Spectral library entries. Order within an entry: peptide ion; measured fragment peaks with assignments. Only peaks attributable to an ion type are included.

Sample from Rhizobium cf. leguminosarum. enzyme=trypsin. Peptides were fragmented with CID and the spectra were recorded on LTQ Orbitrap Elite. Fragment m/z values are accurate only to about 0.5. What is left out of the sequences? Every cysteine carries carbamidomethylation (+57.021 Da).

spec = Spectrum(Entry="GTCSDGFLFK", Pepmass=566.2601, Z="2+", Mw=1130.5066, ions={
    293.98: (11, "y2"),
    407.17: (10, "y3"),
    487.21: (100, "y8(2+)"),
    521.00: (7, "b5"),
    554.19: (16, "y4"),
    557.29: (90, "precursor-H2O(2+)"),
    611.21: (16, "y5"),
    707.16: (5, "b7-H2O"),
    726.30: (11, "y6"),
    813.29: (35, "y7"),
    814.35: (8, "y7 13C"),
    820.27: (6, "b8-H2O"),
    838.23: (8, "b8"),
    973.38: (21, "y8"),
    974.37: (7, "y8 13C"),
    985.33: (10, "b9")
})
Match probability: 99%